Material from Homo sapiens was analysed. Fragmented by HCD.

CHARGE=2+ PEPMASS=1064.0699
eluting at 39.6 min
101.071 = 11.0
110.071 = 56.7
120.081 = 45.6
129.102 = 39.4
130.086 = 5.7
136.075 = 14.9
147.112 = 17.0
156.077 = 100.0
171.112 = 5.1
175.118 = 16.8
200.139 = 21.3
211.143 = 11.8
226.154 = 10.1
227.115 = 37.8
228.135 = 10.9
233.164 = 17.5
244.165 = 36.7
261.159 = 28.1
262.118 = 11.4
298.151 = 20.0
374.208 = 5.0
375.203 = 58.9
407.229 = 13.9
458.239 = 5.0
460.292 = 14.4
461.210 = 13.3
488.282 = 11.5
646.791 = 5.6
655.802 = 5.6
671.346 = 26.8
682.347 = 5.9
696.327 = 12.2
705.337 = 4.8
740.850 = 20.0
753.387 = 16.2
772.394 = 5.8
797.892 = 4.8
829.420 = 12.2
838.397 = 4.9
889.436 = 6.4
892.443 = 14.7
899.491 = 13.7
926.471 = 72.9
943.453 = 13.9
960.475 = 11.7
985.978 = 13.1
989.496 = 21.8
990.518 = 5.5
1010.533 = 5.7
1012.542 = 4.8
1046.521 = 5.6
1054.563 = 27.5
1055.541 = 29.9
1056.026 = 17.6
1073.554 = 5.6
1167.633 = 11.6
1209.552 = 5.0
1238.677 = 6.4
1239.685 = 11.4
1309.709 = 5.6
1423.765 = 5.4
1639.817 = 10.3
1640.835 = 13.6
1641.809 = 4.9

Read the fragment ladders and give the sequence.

The precursor m/z of 1064.0699 at charge 2+ translates to a neutral mass of 2126.125 Da.

For the y series, read from the C-terminus and start from water plus a proton (19.018):
y1 156.077: +137.059 = H
y2 227.115: +71.038 = A
y3 298.151: +71.036 = A
y4 461.210: +163.059 = Y
y6 671.346: +210.136 = possibly L/I + P (order not shown)
y7 772.394: +101.048 = T
y8 829.420: +57.026 = G
y9 926.471: +97.051 = P
y10 1054.563: +128.092 = K
y11 1167.633: +113.070 = L/I
y12 1238.677: +71.044 = A
y13 1309.709: +71.032 = A
y14 1423.765: +114.056 = N
From the final y ion to the full peptide (MH+): 703.37 = an unread stretch

b-ion ladder, read starting at the N-terminus, from a single proton (1.007):
b2 261.159: +260.152 = possibly F + L/I (order not shown)
b3 375.203: +114.044 = N
b4 488.282: +113.079 = L/I
b(n) 889.436: +401.154 = an unread stretch
b(n) 960.475: +71.039 = A
b(n) 1073.554: +113.079 = L/I

Across the two ladders, b 488.282 to the complement of y 1423.765: 216.09 = possibly D + T, or E + S (order not shown)

The steps fix [260.152]NL[216.09]NAALKPGT[210.136]YAAH, where a mass stands for residues that they leave open. L = Leu or Ile.

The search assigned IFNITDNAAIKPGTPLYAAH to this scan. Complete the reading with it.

Gap 260.152 -> IF (260.152)
Gap 216.09 -> TD (216.075)
Gap 210.136 -> PL (210.137)
Calculated mass 2126.116 Da; observed 2126.125 Da.

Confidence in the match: 0.90
Peak assignments: 110.071 (imm H); 120.081 (imm F); 136.075 (imm Y); 156.077 (y1); 200.139 (int. NI-CO); 211.143 (int. PL); 226.154 (int. KP); 227.115 (y2); 228.135 (int. NI); 233.164 (a2); 261.159 (b2); 262.118 (int. FN); 298.151 (y3); 374.208 (int. PLY); 375.203 (b3); 460.292 (a4); 461.210 (y4); 488.282 (b4); 671.346 (y6); 772.394 (y7); 829.420 (y8); 889.436 (b8); 926.471 (y9); 943.453 (b9-NH3); 960.475 (b9); 1054.563 (y10); 1055.541 (prec-NH3²⁺); 1073.554 (b10); 1167.633 (y11); 1238.677 (y12); 1309.709 (y13); 1423.765 (y14); 1639.817 (y16)